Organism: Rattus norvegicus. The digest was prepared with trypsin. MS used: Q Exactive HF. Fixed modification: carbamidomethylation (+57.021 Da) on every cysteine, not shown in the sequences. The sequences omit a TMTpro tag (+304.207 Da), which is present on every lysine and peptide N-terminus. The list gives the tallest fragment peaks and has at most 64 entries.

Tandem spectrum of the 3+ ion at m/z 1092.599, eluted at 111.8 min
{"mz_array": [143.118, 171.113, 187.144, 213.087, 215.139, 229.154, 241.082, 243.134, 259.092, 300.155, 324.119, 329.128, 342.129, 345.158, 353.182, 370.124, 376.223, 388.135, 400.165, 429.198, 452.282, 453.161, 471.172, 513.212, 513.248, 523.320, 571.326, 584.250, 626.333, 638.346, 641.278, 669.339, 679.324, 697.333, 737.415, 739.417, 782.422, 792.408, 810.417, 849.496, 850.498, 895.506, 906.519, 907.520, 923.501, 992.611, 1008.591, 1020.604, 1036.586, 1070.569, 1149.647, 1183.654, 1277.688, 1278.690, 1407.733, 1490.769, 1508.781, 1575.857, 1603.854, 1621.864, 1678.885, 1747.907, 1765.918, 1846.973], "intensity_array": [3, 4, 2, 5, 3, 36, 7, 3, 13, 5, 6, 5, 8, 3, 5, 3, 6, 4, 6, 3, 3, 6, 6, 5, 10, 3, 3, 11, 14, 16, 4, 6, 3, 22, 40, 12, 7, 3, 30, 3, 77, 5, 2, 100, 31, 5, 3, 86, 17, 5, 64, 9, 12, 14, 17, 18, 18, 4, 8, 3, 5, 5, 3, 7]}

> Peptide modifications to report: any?
Modifications to report: none.

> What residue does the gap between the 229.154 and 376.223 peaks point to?
A gap of 147.069 fits phenylalanine (F), residue mass 147.068.

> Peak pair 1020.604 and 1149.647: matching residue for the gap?
Peak-to-peak difference 129.043; matches glutamate (E), residue mass 129.043.

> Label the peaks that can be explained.
229.154  y2 +PL
376.223  y3 +F
452.282  b1 +F
523.320  b2 +A
638.346  b3 +D
737.415  b4 +V
850.498  b5 +L
907.520  b6 +G
1020.604  b7 +L
1149.647  b8 +E
1278.690  b9 +E
1407.733  b10 +E
1508.781  b11 +T
1621.864  b12 +L
1678.885  b13 +G
1765.918  b14 +S
1490.769  b11-H2O
1603.854  b12-H2O
1747.907  b14-H2O
1846.973  b15-H2O
992.611  a7
143.118  internal-LG-CO
171.113  internal-LG
187.144  internal-TL-CO
215.139  internal-TL
241.082  internal-EE-H2O
243.134  internal-LE
259.092  internal-EE
300.155  internal-GLE
329.128  internal-PAC
345.158  internal-CAL
353.182  internal-PSPA
370.124  internal-EEE-H2O
388.135  internal-EEE
400.165  internal-PACA
429.198  internal-GLEE
513.212  internal-PSPAC
513.248  internal-PACAL
584.250  internal-PSPACA
626.333  internal-PACALL

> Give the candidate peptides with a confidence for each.
- FADVLGLEEETLGSVPSPACALLLLFPL: 99%